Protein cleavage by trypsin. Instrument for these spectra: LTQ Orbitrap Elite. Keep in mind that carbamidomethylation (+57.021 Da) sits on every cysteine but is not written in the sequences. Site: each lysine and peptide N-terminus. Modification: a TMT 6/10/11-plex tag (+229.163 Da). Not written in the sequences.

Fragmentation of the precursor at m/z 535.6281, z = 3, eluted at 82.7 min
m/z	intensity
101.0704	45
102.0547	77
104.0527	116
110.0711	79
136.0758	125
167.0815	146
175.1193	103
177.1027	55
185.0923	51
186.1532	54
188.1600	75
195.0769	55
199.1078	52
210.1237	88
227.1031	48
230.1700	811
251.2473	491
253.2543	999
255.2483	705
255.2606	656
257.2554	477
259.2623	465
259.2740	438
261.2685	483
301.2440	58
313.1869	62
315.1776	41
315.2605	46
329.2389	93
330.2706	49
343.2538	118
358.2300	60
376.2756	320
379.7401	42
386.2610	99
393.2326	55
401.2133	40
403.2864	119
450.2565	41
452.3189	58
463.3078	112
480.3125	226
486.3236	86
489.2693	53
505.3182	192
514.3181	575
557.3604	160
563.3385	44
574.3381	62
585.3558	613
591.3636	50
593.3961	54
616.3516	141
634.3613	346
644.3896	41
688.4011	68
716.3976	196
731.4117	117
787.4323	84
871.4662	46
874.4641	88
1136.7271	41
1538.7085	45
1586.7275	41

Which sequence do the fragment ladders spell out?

Given a precursor m/z of 535.6281 and a charge of 3+, the neutral mass equals 1603.862 Da.

Start at 19.018 (water plus a proton) and follow the y series from the C-terminus:
y1 376.2756: +357.2578 = K(+229.16)
y2 505.3182: +129.0426 = E
y3 634.3613: +129.0431 = E
y4 731.4117: +97.0504 = P
Taking the last y ion from MH+ leaves 873.46 = an unresolved gap

b-ion series, N-terminus onward, starting at 1.007 (a proton):
b1 329.2389: +328.2316 = V with the terminal +229.16
b2 386.2610: +57.0221 = G
b3 514.3181: +128.0571 = Q
b4 585.3558: +71.0377 = A
b5 716.3976: +131.0418 = M
b6 787.4323: +71.0347 = A
b7 874.4641: +87.0318 = S

The spectrum matches VGQAMASPEEK, whose calculated mass is 1603.865 Da.

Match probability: 99%
Annotated peaks:
y1	376.2756
y2	505.3182
y3	634.3613
y4	731.4117
b1	329.2389
b2	386.2610
b3	514.3181
b4	585.3558
b5	716.3976
b6	787.4323
b7	874.4641
y3-H2O	616.3516
y5-NH3(2+)	401.2133
y6-H2O	871.4662
a1	301.2440
a3	486.3236
a4	557.3604
a5	688.4011
imm. Q	101.0704
imm. E	102.0547
imm. M	104.0527
intact tag	230.1700